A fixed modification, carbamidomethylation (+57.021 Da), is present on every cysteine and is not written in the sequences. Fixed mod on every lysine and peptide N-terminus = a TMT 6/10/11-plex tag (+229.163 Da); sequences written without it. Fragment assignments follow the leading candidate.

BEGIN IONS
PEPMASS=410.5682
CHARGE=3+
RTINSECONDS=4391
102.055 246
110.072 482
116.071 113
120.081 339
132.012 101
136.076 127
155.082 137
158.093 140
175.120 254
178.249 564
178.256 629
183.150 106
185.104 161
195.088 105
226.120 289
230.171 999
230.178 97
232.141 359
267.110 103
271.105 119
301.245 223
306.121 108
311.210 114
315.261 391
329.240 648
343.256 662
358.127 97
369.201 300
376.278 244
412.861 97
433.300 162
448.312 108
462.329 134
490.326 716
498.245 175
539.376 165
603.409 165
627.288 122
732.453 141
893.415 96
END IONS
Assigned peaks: 230.171 (tag ion), 490.326 (b2), 343.256 (b1), 110.072 (Imm-H), 315.261 (a1), 232.141 (y2), 120.081 (Imm-F), 369.201 (y3), 175.120 (y1), 102.055 (Imm-E), 498.245 (y4), 603.409 (b3), 185.104 (y3++), 732.453 (b4), 158.093 (y1-NH3), 462.329 (a2), 627.288 (y5), 195.088 (internal HG), 267.110 (internal EH)
Putative peptide: LFLEEHGR - 0.99
Formula: C53[13C]4H89N14[15N]O15 | Calculated monoisotopic mass: 1228.6767 Da | Mass error: +4.9 ppm | Bond coverage: 7 of 7 | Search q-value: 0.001 | Protein match: Negative regulator of genetic competence (Dhaf_4102, B8FTL9) | Precursor neutral mass: 1228.683 Da | Residues whose order the peaks leave open: none

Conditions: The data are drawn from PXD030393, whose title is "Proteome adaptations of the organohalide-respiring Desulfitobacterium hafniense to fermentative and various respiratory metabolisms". The origin of the sample is Desulfitobacterium hafniense DCB-2. Digestion was done with trypsin. Run on Orbitrap Fusion Lumos, fragmented with HCD.